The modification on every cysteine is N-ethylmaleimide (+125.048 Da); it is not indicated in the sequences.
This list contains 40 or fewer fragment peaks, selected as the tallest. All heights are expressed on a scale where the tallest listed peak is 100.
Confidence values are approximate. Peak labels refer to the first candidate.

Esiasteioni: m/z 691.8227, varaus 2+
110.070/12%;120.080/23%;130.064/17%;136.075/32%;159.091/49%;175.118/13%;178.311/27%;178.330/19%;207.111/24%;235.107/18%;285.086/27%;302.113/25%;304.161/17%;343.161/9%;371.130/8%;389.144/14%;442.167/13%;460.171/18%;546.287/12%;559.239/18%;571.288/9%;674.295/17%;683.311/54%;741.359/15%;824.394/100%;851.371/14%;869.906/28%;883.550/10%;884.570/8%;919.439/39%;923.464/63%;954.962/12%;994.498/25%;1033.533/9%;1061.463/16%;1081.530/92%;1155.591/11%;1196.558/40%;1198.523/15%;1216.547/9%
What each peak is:
175.118  y1 +R
304.161  y2 +E
546.287  y4 +LE
824.394  y6 +MF
923.464  y7 +V
994.498  y8 +A
1081.530  y9 +S
1196.558  y10 +D
302.113  b2 +WD
389.144  b3 +S
371.130  b3-H2O
442.167  b4-H2O
1061.463  b9-H2O
683.311  p-NH3^2+
120.080  imm(F)
159.091  imm(W)
Interpretation: WDSAVMFLEER - confident, 99%
Monoisotopic mass: 1381.6336 Da
Share of listed intensity explained: 57%

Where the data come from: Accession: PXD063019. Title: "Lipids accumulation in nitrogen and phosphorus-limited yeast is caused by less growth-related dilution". Organisms in this study: Yarrowia lipolytica and Rhodotorula toruloides. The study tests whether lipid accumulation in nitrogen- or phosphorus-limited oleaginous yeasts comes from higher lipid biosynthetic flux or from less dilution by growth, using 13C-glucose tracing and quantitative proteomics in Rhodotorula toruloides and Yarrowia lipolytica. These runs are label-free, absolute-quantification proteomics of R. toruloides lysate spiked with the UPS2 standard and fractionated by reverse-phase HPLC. Conditions of this sample: strain: IFO0880; material: cells; method: label-free data-dependent acquisition, Orbitrap Fusion Lumos. Proteins were digested with trypsin. The technique used to fragment the peptides was HCD.